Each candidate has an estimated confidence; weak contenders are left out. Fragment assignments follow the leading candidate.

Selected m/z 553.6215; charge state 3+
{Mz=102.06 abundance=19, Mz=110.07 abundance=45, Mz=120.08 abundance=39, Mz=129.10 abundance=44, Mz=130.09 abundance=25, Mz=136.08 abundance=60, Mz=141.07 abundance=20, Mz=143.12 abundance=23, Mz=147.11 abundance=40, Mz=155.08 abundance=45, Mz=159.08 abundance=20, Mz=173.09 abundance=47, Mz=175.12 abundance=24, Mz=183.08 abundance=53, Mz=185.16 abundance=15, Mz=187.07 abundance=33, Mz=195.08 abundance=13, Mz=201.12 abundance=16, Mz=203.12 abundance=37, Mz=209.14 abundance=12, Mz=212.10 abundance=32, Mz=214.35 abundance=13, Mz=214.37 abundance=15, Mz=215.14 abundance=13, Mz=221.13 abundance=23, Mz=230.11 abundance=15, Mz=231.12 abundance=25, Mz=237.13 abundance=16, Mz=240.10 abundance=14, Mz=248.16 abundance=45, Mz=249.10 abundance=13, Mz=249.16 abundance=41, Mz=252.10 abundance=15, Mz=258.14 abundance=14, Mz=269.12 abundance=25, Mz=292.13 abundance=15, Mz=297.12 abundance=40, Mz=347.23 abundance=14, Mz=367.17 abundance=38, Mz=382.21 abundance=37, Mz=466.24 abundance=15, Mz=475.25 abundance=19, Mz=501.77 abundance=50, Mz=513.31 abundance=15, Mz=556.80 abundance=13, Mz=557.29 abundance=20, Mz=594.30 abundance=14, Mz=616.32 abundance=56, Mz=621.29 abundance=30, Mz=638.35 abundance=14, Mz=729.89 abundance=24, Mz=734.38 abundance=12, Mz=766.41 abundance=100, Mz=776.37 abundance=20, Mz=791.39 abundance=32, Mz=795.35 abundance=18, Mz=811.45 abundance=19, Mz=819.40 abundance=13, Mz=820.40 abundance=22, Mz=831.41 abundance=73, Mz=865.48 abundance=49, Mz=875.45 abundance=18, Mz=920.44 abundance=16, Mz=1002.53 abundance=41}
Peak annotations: 766.41 (y7); 136.08 (imm Y); 616.32 (y11^2); 183.08 (b2-H2O); 501.77 (y9^2); 865.48 (y8); 173.09 (a2); 110.07 (imm H); 248.16 (y2); 129.10 (y1-H2O); 1002.53 (y9); 297.12 (b4-H2O); 147.11 (y1); 367.17 (internal-TQH); 130.09 (y1-NH3); 729.89 (y14^2); 102.06 (a1); 201.12 (internal-VT); 237.13 (internal-HV); 230.11 (a3); 466.24 (internal-TQHV); 292.13 (internal-YQ); 347.23 (y3); 638.35 (y5); 240.10 (b3-H2O); 215.14 (internal-IT); 556.80 (y10-H2O^2); 209.14 (internal-HV-CO)
Match: EAGGITQHVGAYQVTK (0.99)
Modified residues: none
Chemical formula: C72H115N21O24
Monoisotopic mass: 1657.8424 Da
Share of listed intensity explained: 52%
Bond coverage: 9 of 15

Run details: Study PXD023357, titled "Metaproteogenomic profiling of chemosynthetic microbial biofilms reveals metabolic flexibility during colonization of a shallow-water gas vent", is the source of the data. The sample: organism: microbial mat metagenome (Epsilon- and Gammaproteobacteria); material: filamentous microbial biofilm; setting: shallow-water marine gas vent, about 3 m depth; extract: total protein, Laemmli buffer and urea, in-gel trypsin digest; method: label-free nanoLC-MS/MS, C18, Q Exactive HF, data-dependent acquisition. The proteins had been digested by trypsin.